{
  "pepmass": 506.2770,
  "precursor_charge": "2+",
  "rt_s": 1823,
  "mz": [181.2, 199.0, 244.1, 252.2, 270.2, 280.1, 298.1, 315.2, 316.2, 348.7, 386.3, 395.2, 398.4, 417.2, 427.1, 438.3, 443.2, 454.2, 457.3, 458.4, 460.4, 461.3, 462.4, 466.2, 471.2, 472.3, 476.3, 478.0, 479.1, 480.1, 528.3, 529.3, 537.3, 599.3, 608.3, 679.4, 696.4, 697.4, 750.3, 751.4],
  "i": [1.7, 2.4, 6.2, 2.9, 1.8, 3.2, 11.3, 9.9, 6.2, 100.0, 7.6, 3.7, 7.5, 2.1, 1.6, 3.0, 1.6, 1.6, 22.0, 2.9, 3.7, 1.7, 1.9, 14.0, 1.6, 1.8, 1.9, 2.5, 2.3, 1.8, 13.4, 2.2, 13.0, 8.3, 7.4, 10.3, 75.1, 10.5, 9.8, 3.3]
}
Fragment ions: [(244.1, "y2"), (315.2, "y3"), (386.3, "y4"), (457.3, "y5"), (528.3, "y6"), (599.3, "y7"), (696.4, "y8"), (348.7, "y8++"), (398.4, "y9++"), (316.2, "b3"), (697.4, "b8"), (199.0, "b2-H2O"), (395.2, "b4-H2O"), (466.2, "b5-H2O"), (537.3, "b6-H2O"), (608.3, "b7-H2O"), (750.3, "b9-H2O"), (298.1, "b3-H2O or y3-NH3"), (679.4, "b8-H2O or y8-NH3"), (458.4, "y5 iso1"), (529.3, "y6 iso1"), (751.4, "b9-H2O iso1")]
Plausible peptides:
1. ESVPAAAAAPK [99%]
Monoisotopic mass: 1010.5397 Da; Error: -0.2 ppm; Cleavages seen: 8 of 10; Source protein: Putative I/6 autoantigen (TCDM_09935, V5D4J9); Organism: Trypanosoma cruzi; Residues whose order the peaks leave open: E1-S2, P10-K11

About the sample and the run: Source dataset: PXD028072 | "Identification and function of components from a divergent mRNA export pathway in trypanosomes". Origin (species): Trypanosoma cruzi Dm28c. Recorded for this sample: strain: Dm28c; genotype: wild type. Enzyme used for proteolysis: trypsin. Run on LTQ Orbitrap XL ETD. Fragment tolerance: 0.5 m/z.